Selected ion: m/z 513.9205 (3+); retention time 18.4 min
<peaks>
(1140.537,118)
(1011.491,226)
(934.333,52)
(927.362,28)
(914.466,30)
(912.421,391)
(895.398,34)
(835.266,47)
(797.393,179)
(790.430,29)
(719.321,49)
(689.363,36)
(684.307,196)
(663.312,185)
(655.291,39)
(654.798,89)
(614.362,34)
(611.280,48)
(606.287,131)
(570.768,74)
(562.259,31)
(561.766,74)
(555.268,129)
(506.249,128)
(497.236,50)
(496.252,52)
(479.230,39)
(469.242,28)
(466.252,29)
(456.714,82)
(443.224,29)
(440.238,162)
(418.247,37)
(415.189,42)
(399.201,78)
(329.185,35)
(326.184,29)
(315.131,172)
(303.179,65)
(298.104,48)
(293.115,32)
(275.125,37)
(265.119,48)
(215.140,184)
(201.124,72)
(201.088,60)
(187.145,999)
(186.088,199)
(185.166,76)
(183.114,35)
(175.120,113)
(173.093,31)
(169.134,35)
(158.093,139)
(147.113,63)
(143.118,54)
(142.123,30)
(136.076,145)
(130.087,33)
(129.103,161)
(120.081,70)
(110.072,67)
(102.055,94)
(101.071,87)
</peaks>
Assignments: {"175.120": "y1 +R", "303.179": "y2 +Q", "440.238": "y3 +H", "555.268": "y4 +D", "684.307": "y5 +E", "797.393": "y6 +L", "399.201": "y6^2", "912.421": "y7 +D", "456.714": "y7^2", "1011.491": "y8 +V", "506.249": "y8^2", "1140.537": "y9 +E", "570.768": "y9^2", "606.287": "y10^2 +A", "663.312": "y11^2 +N", "215.140": "b2 +TL", "329.185": "b3 +N", "158.093": "y1-NH3", "895.398": "y7-NH3", "561.766": "y9-H2O^2", "562.259": "y9-NH3^2", "654.798": "y11-NH3^2", "187.145": "a2", "173.093": "int(AE-CO)", "186.088": "int(NA)", "201.088": "int(AE)", "315.131": "int(NAE)", "101.071": "immonium Q", "102.055": "immonium E", "110.072": "immonium H"}
Best match: TLNAEVDLEDHQR
Reliability: high, 99%
Calculated mass: 1538.7325 Da | Cleavages seen: 11 of 12 | From protein: Sec-independent protein translocase protein TatB homolog (tatB, Q72D87) | Protein positions: 49-61 | Observed mass: 1538.740 Da

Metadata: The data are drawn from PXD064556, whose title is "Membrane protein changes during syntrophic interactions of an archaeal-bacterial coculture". Species listed for the study: Nitratidesulfovibrio vulgaris str. Hildenborough and Methanococcus maripaludis S2. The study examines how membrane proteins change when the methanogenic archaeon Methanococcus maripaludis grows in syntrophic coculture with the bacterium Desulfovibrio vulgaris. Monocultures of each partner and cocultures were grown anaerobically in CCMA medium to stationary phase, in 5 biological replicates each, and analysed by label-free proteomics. The sample: material: whole cells; medium: CCMA medium, anaerobic, 37 °C; time: stationary phase. The peptides come from proteins digested with trypsin. Mass spectrometer Orbitrap Exploris 480, fragmentation HCD.